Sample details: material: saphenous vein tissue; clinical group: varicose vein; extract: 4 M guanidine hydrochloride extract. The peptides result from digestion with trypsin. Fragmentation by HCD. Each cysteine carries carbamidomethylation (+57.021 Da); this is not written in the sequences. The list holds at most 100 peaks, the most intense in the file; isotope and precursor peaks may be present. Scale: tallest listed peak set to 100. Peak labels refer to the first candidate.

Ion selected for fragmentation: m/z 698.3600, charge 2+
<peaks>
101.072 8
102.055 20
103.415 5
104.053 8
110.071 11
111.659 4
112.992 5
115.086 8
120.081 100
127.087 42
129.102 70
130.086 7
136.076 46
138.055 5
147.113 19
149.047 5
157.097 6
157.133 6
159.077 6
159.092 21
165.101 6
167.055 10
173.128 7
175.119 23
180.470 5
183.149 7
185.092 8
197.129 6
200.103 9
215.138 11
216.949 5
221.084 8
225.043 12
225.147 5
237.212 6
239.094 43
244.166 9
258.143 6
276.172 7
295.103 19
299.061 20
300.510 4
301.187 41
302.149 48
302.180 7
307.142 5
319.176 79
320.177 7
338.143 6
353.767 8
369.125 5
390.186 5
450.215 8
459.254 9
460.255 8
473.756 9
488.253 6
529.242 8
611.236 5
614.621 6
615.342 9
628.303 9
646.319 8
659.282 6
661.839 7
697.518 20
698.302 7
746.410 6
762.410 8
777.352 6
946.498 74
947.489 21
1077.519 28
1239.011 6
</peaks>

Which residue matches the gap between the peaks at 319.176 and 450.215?
Gap 131.039: methionine (M), residue mass 131.040.

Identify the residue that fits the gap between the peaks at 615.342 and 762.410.
The gap amounts to 147.068; the matching residue is phenylalanine (F) at residue mass 147.068.

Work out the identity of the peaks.
104.053: imm(M); 120.081: imm(F); 129.102: y1-H2O; 130.086: y1-NH3; 147.113: y1; 157.097: int GV; 159.077: int SA; 185.092: int PS; 258.143: int VSA; 301.187: y3; 302.149: b2-NH3; 319.176: b2; 320.177: b2 13C; 450.215: b3; 459.254: y5; 473.756: y10 2+; 488.253: int PSFGV; 615.342: y7; 762.410: y8; 946.498: y10

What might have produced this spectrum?
[Carbamyl]-FKMPSFGVSAPGK [high, 99%]

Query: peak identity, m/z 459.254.
mz=459.254; ion=y5; description=the last 5 residues (SAPGK), charge 1+

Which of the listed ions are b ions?
b2 and b3.

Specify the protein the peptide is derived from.
Protein AHNAK2 (AHNAK2, Q8IVF2), residues 838 to 850.